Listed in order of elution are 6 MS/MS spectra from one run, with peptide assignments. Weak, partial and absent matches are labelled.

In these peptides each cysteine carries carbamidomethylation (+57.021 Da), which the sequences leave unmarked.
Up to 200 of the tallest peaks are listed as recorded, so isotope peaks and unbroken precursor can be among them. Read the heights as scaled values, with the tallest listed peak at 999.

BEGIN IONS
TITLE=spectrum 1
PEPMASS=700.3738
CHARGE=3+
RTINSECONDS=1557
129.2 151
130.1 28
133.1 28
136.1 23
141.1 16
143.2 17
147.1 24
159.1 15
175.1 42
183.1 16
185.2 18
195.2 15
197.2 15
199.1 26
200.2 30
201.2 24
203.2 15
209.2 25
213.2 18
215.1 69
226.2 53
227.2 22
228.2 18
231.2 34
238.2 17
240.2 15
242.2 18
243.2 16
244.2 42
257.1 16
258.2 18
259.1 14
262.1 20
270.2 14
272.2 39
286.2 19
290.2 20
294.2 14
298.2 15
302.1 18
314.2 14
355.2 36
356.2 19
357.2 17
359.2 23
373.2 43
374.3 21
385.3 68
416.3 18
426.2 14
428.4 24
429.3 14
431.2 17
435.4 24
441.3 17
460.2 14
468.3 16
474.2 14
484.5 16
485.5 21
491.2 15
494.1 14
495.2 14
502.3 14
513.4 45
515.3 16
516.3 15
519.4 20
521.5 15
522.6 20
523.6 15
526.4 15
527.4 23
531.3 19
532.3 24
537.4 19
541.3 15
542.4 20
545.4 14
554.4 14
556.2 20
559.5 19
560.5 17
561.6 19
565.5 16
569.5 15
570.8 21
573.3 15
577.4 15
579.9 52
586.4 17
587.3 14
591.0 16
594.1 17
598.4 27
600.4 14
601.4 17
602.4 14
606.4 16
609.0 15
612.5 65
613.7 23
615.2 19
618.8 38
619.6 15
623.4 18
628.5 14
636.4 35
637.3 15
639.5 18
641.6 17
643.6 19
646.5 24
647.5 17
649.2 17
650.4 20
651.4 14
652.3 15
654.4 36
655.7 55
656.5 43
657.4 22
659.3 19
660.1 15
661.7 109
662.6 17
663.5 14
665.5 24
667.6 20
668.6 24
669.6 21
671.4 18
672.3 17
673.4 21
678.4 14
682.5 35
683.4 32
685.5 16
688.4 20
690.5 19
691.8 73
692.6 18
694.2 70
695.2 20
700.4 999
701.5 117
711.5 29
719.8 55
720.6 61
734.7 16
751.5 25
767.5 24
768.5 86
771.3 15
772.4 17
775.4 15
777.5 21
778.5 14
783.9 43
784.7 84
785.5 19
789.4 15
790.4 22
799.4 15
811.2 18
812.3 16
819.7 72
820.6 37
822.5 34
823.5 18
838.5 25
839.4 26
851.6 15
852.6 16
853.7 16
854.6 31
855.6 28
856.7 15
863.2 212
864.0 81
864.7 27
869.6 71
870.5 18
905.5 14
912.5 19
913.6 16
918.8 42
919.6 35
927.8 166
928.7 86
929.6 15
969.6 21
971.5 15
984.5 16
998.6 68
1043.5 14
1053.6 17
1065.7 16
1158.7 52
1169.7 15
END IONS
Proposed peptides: {"DKESAKENINIALNERPR at M+2": "99%"}
Modifications: none
Species: Exaiptasia diaphana
Fragment matches:
175.1,y1
272.2,y2
671.4,y5
598.4,y10++
719.8,y12++
783.9,y13++
819.7,y14++
863.2,y15++
927.8,y16++
661.7,y17+++
244.2,b2
373.2,b3
460.2,b4
531.3,b5
659.3,b6
355.2,b3-H2O

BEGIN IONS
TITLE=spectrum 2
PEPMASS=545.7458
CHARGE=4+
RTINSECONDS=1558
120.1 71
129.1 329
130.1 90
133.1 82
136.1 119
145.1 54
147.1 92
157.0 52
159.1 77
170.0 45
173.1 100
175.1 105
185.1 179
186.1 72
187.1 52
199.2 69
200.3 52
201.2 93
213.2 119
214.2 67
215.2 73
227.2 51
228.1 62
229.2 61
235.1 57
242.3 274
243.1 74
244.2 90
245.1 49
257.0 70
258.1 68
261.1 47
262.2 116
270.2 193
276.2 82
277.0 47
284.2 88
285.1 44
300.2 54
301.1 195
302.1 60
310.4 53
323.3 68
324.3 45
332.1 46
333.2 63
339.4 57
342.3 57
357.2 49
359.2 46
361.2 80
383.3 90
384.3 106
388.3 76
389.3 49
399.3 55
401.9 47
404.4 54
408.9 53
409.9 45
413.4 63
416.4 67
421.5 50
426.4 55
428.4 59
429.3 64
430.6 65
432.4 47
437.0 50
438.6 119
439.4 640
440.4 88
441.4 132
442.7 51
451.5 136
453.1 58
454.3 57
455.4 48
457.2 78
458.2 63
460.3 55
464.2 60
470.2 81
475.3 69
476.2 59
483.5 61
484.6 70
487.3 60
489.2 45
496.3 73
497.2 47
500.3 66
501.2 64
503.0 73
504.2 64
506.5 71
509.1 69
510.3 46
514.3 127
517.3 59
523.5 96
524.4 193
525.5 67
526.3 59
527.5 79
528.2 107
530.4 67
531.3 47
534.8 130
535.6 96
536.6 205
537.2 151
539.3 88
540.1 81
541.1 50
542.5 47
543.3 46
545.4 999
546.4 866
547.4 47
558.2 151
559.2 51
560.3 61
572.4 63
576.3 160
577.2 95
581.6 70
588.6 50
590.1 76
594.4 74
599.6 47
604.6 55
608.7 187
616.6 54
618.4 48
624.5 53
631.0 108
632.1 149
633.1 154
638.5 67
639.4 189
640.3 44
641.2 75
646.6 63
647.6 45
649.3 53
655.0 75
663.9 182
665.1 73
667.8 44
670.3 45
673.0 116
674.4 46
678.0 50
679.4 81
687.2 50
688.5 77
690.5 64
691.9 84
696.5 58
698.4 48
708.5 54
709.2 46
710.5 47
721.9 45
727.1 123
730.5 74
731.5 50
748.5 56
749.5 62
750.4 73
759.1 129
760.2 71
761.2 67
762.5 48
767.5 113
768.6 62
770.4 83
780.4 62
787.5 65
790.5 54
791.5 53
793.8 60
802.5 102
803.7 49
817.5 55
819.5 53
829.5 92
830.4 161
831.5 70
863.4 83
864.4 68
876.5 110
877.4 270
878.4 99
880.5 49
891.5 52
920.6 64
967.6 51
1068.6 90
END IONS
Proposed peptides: {"YHSSTSGDEM(+15.99)TSLKDYVSR at M+1": "99%"}
Modifications: oxidation on M10
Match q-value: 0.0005
Species: Exaiptasia diaphana
Fragment matches:
175.1,y1
262.2,y2
361.2,y3
524.4,y4
639.4,y5
767.5,y6
880.5,y7
967.6,y8
1068.6,y9
730.5,y12++
759.1,y13++
802.5,y14++
301.1,b2
388.3,b3
475.3,b4
576.3,b5
673.0,y11++ or y18+++
525.5,y4 isotope
640.3,y5 isotope
768.6,y6 isotope

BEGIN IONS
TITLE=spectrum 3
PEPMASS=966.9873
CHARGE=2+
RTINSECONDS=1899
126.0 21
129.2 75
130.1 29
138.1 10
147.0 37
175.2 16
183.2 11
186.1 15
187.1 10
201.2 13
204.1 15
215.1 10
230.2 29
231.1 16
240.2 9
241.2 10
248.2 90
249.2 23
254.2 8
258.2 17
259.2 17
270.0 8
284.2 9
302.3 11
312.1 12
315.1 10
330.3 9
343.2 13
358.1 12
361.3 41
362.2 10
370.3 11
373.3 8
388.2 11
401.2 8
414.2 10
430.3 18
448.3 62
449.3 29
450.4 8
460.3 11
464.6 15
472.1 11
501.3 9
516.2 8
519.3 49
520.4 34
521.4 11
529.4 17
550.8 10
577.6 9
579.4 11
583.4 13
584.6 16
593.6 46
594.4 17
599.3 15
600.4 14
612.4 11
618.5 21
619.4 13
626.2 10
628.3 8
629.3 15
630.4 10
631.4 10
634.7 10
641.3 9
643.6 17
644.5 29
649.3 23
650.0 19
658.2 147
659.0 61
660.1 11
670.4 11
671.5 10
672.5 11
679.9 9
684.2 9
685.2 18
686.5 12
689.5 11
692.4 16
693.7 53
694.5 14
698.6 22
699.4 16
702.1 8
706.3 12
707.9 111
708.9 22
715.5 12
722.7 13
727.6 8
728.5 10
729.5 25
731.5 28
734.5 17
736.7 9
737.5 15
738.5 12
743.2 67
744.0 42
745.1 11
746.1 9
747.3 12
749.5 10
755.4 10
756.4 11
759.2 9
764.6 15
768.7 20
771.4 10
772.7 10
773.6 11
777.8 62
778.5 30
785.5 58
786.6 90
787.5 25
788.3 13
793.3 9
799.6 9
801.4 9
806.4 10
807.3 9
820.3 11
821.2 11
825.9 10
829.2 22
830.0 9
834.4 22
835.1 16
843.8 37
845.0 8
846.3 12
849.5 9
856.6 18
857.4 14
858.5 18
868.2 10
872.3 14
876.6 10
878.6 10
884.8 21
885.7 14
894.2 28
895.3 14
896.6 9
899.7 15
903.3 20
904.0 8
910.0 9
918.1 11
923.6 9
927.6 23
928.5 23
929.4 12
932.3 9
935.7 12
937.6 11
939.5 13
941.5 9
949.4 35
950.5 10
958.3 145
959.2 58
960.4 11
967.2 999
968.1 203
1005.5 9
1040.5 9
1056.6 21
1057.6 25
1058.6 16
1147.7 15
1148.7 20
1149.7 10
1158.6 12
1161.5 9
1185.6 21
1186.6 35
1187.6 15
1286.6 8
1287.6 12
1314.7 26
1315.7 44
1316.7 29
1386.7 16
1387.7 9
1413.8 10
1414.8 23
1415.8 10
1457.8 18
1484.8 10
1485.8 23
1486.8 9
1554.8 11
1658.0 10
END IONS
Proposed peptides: {"KAN(+0.98)ERADAAEEEVASLTK": "45%", "KANERADAAEEEVASLTK at M+1": "45%"}
The 1 Da shift has two readings: isotope or deamidation.
Species: Exaiptasia diaphana
Fragment matches under the best match:
147.0,y1
248.2,y2
361.3,y3
448.3,y4
519.3,y5
618.5,y6
747.3,y7
876.6,y8
1005.5,y9
1147.7,y11
315.1,b3
857.4,b8
928.5,b9
1057.6,b10
1186.6,b11
1414.8,b13
707.9,b13++
1485.8,b14
129.2,y1-H2O
230.2,y2-H2O
343.2,y3-H2O
729.5,y7-H2O
183.2,b2-NH3
583.4,b5-NH3
1040.5,b10-NH3
1554.8,b15-H2O
1158.6,a11
1287.6,a12
1386.7,a13
658.2,b12++ or y13-H2O++
786.6,b7 or b15++
958.3,p-H2O++
362.2,y3 isotope
929.4,b9 isotope
1187.6,b11 isotope
1415.8,b13 isotope
1486.8,b14 isotope

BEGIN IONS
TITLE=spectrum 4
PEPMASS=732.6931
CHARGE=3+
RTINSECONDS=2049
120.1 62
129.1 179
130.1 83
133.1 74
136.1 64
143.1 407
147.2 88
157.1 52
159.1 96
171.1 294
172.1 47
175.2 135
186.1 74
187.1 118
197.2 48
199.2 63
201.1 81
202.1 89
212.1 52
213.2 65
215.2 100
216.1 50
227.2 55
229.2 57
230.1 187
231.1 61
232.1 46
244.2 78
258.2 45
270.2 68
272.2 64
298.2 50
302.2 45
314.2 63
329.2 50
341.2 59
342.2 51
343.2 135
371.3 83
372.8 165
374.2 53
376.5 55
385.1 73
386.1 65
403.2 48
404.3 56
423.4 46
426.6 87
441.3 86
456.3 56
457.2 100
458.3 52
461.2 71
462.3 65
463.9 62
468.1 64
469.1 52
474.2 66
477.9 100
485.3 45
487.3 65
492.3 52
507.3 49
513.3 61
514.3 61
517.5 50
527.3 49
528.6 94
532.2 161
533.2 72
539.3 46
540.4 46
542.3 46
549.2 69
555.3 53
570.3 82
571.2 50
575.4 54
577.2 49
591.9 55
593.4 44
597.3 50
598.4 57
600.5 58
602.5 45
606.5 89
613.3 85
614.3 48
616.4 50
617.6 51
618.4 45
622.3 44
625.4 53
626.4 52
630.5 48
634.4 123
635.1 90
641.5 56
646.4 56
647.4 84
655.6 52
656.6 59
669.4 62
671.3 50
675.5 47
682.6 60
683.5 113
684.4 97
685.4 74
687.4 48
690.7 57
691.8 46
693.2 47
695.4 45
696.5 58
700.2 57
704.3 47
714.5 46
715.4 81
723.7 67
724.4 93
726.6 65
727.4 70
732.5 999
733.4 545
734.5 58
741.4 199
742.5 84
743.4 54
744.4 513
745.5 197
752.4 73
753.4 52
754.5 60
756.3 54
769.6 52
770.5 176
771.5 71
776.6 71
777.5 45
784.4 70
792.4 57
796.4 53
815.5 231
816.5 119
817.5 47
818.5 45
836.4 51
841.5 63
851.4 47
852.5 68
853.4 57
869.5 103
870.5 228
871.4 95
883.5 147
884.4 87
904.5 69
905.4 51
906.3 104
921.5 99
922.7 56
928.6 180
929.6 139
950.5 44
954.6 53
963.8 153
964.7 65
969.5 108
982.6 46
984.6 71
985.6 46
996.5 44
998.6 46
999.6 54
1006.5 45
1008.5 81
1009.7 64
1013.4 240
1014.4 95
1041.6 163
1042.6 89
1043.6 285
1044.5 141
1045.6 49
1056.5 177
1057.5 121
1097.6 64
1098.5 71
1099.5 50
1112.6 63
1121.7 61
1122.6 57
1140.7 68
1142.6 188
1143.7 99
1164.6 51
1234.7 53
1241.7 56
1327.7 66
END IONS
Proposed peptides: {"RGDQLLSVN(+0.98)GVSVEGENHER": "99%"}
Modifications: deamidation on N9
Precursor mass error: +0.4 ppm
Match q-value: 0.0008
Species: Exaiptasia diaphana
Fragment matches:
175.2,y1
441.3,y3
555.3,y4
684.4,y5
741.4,y6
870.5,y7
969.5,y8
1056.5,y9
1327.7,y12
329.2,b3
457.2,b4
570.3,b5
683.5,b6
770.5,b7
869.5,b8
984.6,b9
1041.6,b10
1140.7,b11
752.4,b7-H2O
129.1,a1
742.5,y6 isotope
771.5,b7 isotope
871.4,y7 isotope
985.6,b9 isotope
1042.6,b10 isotope
1057.5,y9 isotope

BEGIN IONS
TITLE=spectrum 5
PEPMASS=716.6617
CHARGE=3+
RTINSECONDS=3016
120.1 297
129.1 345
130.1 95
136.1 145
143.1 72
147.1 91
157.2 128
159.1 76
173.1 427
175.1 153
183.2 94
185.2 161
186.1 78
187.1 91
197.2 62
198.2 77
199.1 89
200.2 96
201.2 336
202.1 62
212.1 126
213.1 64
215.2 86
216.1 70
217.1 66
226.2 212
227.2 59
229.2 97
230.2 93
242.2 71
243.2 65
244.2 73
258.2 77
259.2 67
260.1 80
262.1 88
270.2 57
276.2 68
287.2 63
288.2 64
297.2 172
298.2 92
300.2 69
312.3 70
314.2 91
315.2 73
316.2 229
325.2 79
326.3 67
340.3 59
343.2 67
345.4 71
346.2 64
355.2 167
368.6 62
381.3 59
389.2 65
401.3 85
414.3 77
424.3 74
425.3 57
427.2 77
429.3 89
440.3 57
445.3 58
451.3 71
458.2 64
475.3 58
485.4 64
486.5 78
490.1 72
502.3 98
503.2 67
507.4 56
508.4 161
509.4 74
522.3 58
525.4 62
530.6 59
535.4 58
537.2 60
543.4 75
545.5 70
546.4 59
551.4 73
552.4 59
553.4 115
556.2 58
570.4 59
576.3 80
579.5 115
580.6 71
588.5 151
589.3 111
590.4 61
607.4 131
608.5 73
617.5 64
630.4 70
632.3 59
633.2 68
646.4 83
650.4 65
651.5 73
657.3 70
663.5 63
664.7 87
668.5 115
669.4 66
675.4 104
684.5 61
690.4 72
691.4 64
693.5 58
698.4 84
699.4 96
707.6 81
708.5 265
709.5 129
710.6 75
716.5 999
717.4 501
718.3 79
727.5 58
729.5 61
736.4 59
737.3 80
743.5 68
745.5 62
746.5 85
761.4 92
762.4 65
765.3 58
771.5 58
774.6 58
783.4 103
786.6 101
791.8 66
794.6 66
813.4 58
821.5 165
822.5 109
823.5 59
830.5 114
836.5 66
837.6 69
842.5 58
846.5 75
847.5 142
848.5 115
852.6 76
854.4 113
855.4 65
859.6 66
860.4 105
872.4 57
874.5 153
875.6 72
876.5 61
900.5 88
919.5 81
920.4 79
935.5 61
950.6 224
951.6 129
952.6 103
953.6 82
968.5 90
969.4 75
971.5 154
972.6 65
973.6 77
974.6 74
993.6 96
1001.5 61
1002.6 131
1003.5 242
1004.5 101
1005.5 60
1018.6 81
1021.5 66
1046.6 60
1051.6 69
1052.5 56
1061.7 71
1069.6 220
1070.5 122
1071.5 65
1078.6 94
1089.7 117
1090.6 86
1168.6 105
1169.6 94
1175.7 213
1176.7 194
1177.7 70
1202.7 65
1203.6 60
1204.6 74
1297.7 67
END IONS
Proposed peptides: {"SLDLFNCEVTNADDYKSR at M+1": "98%"}
Modifications: only the fixed ones
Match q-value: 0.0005
Species: Exaiptasia diaphana
Fragment matches:
175.1,y1
262.1,y2
553.4,y4
668.5,y5
783.4,y6
854.4,y7
968.5,y8
1069.6,y9
1168.6,y10
1297.7,y11
729.5,y12++
786.6,y13++
201.2,b2
316.2,b3
429.3,b4
576.3,b5
690.4,b6
1078.6,b9
157.2,y1-H2O
173.1,a2
120.1,immonium F
136.1,immonium Y
669.4,y5 isotope
855.4,y7 isotope
1070.5,y9 isotope
1169.6,y10 isotope

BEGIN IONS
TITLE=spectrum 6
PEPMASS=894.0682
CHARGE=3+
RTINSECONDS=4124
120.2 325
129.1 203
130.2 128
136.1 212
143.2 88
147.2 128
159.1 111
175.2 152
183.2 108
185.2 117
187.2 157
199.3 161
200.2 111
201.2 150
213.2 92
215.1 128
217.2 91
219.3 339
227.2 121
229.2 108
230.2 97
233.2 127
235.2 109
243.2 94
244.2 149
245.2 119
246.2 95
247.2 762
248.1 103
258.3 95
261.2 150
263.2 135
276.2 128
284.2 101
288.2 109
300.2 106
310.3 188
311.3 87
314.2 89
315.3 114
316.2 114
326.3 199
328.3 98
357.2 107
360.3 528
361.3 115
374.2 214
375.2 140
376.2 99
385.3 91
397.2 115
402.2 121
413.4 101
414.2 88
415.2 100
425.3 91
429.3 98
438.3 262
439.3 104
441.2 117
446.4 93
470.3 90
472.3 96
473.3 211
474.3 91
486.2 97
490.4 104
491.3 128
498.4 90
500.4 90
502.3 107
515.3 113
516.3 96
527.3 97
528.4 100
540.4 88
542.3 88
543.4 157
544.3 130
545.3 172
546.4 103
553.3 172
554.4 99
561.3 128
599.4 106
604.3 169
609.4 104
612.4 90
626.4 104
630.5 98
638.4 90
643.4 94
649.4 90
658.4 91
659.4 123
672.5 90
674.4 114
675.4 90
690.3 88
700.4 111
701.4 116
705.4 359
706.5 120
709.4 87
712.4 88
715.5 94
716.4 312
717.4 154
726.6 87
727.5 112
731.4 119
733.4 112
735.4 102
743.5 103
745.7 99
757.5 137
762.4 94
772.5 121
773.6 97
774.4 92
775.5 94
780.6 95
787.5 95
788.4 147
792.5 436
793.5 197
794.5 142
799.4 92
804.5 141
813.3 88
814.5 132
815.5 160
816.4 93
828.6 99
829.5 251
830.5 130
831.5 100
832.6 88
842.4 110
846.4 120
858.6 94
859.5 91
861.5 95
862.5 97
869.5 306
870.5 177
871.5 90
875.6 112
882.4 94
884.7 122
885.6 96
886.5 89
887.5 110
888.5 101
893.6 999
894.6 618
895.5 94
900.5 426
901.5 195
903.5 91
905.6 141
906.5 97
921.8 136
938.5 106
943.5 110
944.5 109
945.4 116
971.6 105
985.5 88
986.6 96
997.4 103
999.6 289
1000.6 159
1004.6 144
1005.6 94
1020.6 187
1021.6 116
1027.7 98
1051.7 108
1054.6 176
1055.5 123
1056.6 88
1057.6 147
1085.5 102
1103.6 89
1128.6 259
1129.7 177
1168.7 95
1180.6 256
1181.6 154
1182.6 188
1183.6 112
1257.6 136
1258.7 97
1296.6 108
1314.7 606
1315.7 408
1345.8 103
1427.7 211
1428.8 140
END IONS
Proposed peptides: {"DESTGALGDNDPIDVCDISTMVAQR at M+1": "99%"}
Modifications: only the fixed ones
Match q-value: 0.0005
Species: Exaiptasia diaphana
Fragment matches:
175.2,y1
374.2,y3
473.3,y4
604.3,y5
705.4,y6
792.5,y7
905.6,y8
1020.6,y9
1180.6,y10
561.3,b6
674.4,b7
731.4,b8
846.4,b9
643.4,b13++
474.3,y4 isotope
706.5,y6 isotope
793.5,y7 isotope
906.5,y8 isotope
1021.6,y9 isotope
1181.6,y10 isotope

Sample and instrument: The biological material was derived from Exaiptasia diaphana. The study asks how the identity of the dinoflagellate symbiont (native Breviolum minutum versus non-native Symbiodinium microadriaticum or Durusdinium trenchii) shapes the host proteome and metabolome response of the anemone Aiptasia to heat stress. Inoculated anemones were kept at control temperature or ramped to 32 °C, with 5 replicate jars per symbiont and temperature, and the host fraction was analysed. Digestion protease: trypsin. Peptides were fragmented with HCD and the spectra were recorded on Orbitrap Fusion Lumos. The fragment scans are low resolution (about ±0.5 m/z).